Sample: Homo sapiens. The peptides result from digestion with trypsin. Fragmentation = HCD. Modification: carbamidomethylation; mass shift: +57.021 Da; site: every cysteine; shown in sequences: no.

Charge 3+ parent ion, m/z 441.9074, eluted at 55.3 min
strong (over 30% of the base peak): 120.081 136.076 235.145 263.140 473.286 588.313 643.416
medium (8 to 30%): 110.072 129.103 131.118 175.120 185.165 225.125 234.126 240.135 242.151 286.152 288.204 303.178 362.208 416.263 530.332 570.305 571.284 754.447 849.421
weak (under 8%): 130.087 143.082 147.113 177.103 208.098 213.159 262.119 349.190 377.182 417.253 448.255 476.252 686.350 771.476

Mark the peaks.
175.120	y1 +R
303.178	y2 +Q
416.263	y3 +L
473.286	y4 +G
588.313	y5 +D
849.421	y8 +GGF
263.140	b2 +VY
362.208	b3 +V
286.152	y2-NH3
570.305	y5-H2O
571.284	y5-NH3
235.145	a2
185.165	int VI-CO
213.159	int VI
242.151	int LQ
262.119	int GGF
120.081	immonium F
136.076	immonium Y

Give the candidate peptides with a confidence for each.
VYVIGGFDGLQR (prob. 99%)